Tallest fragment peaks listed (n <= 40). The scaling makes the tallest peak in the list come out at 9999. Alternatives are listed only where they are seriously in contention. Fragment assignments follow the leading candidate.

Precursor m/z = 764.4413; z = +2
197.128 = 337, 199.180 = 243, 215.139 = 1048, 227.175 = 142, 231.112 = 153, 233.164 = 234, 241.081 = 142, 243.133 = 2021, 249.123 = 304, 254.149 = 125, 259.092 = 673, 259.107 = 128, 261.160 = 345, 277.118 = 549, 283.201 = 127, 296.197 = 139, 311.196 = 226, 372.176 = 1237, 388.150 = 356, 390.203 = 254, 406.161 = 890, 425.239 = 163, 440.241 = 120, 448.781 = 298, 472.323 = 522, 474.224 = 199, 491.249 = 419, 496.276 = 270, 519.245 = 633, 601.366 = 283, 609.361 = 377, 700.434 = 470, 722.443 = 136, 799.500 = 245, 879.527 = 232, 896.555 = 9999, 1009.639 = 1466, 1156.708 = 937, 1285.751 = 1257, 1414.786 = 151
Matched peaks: 472.32 is y4, 601.37 is y5 +E, 700.43 is y6 +V, 799.50 is y7 +V, 896.56 is y8 +P, 448.78 is y8 2+, 1009.64 is y9 +L, 1156.71 is y10 +F, 1285.75 is y11 +E, 1414.79 is y12 +E, 243.13 is b2 +IE, 372.18 is b3 +E, 519.25 is b4 +F, 879.53 is y8-NH3, 215.14 is a2, 491.25 is a4, 197.13 is PV internal, 199.18 is LL-CO internal, 227.18 is LL internal, 233.16 is FL-CO internal, 241.08 is EE-H2O internal, 249.12 is EF-CO internal, 259.09 is EE internal, 259.11 is EF-H2O internal, 261.16 is FL internal, 277.12 is EF internal, 296.20 is PVV internal, 388.15 is EEF-H2O internal, 390.20 is EFL internal, 406.16 is EEF internal, 425.24 is PVVE internal, 496.28 is PVVEA internal, 609.36 is PVVEAL internal
Peptide: IEEFLPVVEALLR 0.99
Modifications: none
Formula: C72H118N16O20
Share of listed intensity explained: 96%
Backbone bonds with an ion: 9 of 12
From protein: Uncharacterized protein (CT2101, Q8KAQ5)
Protein positions: 80-92
Protein's organism: Chlorobaculum tepidum
Observed mass: 1526.868 Da

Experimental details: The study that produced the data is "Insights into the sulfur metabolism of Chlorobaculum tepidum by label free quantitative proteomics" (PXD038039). The origin of the sample is Chlorobaculum tepidum TLS. Recorded for this sample: material: whole cell lysate; time: 40 hours post incubation. Proteins were digested with trypsin. Fragmentation used: HCD.